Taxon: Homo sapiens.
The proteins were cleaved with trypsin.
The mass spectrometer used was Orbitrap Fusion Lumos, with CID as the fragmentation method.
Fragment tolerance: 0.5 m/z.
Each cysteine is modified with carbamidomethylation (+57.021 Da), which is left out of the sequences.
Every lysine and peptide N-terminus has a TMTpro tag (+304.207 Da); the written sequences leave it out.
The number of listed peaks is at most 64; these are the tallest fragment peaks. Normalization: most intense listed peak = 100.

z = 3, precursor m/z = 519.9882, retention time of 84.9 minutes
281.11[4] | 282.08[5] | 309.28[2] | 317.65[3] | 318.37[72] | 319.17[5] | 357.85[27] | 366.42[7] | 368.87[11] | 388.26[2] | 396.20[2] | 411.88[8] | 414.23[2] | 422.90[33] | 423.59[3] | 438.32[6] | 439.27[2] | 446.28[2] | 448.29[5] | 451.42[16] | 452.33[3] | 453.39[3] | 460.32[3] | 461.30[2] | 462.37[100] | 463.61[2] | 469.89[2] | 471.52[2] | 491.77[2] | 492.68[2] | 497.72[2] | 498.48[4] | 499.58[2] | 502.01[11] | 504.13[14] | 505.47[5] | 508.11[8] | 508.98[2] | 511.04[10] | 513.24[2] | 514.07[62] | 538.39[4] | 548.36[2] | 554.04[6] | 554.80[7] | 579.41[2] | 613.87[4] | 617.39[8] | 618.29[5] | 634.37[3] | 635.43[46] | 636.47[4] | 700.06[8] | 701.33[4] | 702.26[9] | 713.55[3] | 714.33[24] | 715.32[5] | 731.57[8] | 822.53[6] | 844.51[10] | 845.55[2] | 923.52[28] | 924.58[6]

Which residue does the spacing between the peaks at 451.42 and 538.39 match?
The residue mass of serine (S) is 87.03, which matches the gap of 86.97.

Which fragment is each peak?
462.37: b6 2+, 318.37: y3 2+, 514.07: parent-H2O 3+, 635.43: y3, 923.52: b6, 451.42: y1, 368.87: y4 2+, 502.01: b7-H2O 2+, 511.04: b7 2+, 411.88: b5 2+, 617.39: y3-H2O, 924.58: b6 iso1, 822.53: b5, 538.39: y2, 636.47: y3 iso1, 452.33: y1 iso1

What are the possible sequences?
  LGFSLTPSK [95%]

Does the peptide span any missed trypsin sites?
None were missed.

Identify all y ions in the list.
y1, y2, y3 and y4.

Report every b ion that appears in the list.
b5, b6 and b7.

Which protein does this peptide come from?
Coilin (COIL, P38432), residues 298 to 306.